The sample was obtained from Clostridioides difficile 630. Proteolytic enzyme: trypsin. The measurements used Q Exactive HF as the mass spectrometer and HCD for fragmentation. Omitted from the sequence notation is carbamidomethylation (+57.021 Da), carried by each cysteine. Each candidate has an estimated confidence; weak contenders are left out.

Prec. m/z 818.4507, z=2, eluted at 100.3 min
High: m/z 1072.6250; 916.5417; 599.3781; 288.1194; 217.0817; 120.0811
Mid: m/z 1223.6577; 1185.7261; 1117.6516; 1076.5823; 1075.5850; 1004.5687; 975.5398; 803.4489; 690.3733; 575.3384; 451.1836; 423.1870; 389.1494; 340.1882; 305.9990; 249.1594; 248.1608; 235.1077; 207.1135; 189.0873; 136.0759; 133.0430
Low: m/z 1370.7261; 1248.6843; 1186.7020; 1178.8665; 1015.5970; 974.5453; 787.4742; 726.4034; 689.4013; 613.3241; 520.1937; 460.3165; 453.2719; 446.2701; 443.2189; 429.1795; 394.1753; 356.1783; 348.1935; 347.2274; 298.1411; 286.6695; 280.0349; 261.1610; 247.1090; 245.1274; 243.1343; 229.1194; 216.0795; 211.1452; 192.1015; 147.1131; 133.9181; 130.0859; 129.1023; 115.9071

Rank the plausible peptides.
SEAYIGVLLDDLVTK (prob. 0.90)

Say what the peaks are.
147.1131 [y1+] | 248.1608 [y2+] | 347.2274 [y3+] | 460.3165 [y4+] | 575.3384 [y5+] | 690.3733 [y6+] | 803.4489 [y7+] | 916.5417 [y8+] | 1015.5970 [y9+] | 1072.6250 [y10+] | 1185.7261 [y11+] | 217.0817 [b2+] | 288.1194 [b3+] | 451.1836 [b4+] | 129.1023 [y1-H2O+] | 130.0859 [y1-NH3+] | 1370.7261 [b13-H2O+] | 189.0873 [a2+] | 423.1870 [a4+] | 207.1135 [internal AY-CO] | 235.1077 [internal AY] | 348.1935 [internal AYI] | 136.0759 [imm. Y]
Probably co-isolated: DLCMIEYIPELIK (2+), giving 229.1194 [b2+] | 389.1494 [b3+] | 520.1937 [b4+] | 599.3781 [y5+] | 1004.5687 [y8+] | 1117.6516 [y9+] | 1248.6843 [y10+]